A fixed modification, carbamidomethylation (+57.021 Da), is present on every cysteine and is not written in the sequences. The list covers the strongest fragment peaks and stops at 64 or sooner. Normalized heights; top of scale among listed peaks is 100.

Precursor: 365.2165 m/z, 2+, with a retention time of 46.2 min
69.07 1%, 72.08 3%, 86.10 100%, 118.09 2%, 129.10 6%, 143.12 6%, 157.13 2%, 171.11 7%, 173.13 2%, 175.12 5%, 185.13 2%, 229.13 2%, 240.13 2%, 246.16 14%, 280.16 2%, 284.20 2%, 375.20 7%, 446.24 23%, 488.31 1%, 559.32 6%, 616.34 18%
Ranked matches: {"LGIAEAR": "98%"}
Formula: C31H56N10O10
Monoisotopic mass: 728.4181 Da
Precursor error: +0.5 ppm
Matched intensity: 93%
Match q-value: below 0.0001
From protein: Pyochelin synthetase PchF (pchF, Q9HWG4)
Location: 1031-1037
Stretches of unproven order: none
Assignments: 175.12 [y1], 246.16 [y2], 375.20 [y3], 446.24 [y4], 559.32 [y5], 280.16 [y5++], 616.34 [y6], 171.11 [b2], 284.20 [b3], 229.13 [y2-NH3], 143.12 [a2], 157.13 [IA-CO internal], 185.13 [IA internal], 86.10 [imm. L/I]

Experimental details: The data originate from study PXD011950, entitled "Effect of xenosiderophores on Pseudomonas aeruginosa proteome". The origin of the sample is Pseudomonas aeruginosa PAO1. Cells lysed by sonication; protein precipitated with ammonium acetate in methanol, reduced, alkylated and digested with trypsin; nanoLC-MS/MS on an EASY-nLC 1000 with a Q Exactive Plus, label-free shotgun proteomics. Sample conditions: strain: PAO1; material: cell lysate; medium: iron-starvation medium. Cleaved with trypsin.